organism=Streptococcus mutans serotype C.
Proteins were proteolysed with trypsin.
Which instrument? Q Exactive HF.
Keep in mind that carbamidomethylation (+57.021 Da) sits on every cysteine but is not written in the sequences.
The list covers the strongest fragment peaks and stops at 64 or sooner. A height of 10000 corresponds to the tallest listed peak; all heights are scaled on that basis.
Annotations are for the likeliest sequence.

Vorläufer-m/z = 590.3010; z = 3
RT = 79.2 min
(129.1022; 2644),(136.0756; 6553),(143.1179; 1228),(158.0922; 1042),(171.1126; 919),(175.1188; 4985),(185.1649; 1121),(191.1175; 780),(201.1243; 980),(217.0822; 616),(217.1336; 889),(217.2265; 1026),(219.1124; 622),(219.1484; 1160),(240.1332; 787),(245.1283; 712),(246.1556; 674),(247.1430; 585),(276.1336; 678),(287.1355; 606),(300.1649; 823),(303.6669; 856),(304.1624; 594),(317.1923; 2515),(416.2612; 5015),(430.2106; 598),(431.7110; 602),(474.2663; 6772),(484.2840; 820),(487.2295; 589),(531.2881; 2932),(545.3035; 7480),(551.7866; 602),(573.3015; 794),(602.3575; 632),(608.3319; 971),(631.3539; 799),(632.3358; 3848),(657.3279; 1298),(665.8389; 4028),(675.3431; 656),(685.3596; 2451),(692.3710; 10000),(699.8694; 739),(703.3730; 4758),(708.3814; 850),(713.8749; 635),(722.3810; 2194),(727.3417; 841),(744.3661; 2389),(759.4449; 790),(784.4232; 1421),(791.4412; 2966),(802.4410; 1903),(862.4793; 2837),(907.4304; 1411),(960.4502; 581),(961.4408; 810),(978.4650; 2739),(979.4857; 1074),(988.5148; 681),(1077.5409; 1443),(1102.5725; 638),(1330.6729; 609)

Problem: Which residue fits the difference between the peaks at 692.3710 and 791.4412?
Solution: gap=99.0702; residue=valine (V); residue mass=99.0684

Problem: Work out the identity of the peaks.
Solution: 175.1188 y(1) +R, 304.1624 y(2) +E, 474.2663 y(4) +GL, 545.3035 y(5) +A, 692.3710 y(6) +F, 791.4412 y(7) +V, 862.4793 y(8) +A, 573.3015 b(5), 744.3661 b(7) +NG, 907.4304 b(8) +Y, 978.4650 b(9) +A, 1077.5409 b(10) +V, 158.0922 y(1)-NH3, 287.1355 y(2)-NH3, 675.3431 y(6)-NH3, 240.1332 b(2)-H2O, 727.3417 b(7)-NH3, 960.4502 b(9)-H2O, 961.4408 b(9)-NH3, 143.1179 int(AV-CO), 171.1126 int(AV), 191.1175 int(FA-CO), 217.1336 int(PF-CO), 219.1124 int(FA), 219.1484 int(VF-CO), 245.1283 int(PF), 247.1430 int(VF), 276.1336 int(FAG), 430.2106 int(PFAN), 487.2295 int(PFANG), 136.0756 imm. Y

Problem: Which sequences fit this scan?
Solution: KEPFANGYAVFAGLER [90%]
Looks chimeric with: VLRDFKNDNLDILVATDVAAR/4 at m/z 590.32, with 246.1556 y(2), 317.1923 y(3), 416.2612 y(4), 484.2840 b(4), 531.2881 y(5), 631.3539 b(5), 632.3358 y(6), 703.3730 y(7), 759.4449 b(6), 802.4410 y(8), 988.5148 b(8), 1330.6729 b(11)